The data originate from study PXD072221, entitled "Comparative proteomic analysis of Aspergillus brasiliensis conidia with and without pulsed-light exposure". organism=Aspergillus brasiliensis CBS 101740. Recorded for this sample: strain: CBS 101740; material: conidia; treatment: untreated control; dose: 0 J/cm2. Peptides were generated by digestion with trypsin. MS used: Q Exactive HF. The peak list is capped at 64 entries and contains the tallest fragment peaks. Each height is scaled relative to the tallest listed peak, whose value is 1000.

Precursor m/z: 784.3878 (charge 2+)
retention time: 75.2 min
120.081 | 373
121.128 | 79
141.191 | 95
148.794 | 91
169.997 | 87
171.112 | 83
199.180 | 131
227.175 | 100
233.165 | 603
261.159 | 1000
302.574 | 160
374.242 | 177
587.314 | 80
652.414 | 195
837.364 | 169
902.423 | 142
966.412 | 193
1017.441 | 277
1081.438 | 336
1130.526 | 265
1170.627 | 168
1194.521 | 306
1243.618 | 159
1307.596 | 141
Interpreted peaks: 837.364: y7 | 966.412: y8 +E | 1081.438: y9 +D | 1194.521: y10 +L | 1307.596: y11 +I | 261.159: b2 +LF | 374.242: b3 +I | 587.314: y5-64 | 1017.441: y9-64 | 1130.526: y10-64 | 233.165: a2 | 199.180: int IL-28 | 227.175: int IL | 120.081: immonium F
ID: LFILDEADEM(ox)LSR, very likely, 90%
PTMs: oxidation on M10 | Chemical formula: C68H110N16O24S | Monoisotopic mass: 1566.7600 Da | Precursor error: +0.7 ppm | Cleavages seen: 5 of 12 | Protein match: RNA helicase (ASPBRDRAFT_378472, A0A1L9UVV3) | Organism: Aspergillus brasiliensis | Observed mass: 1566.761 Da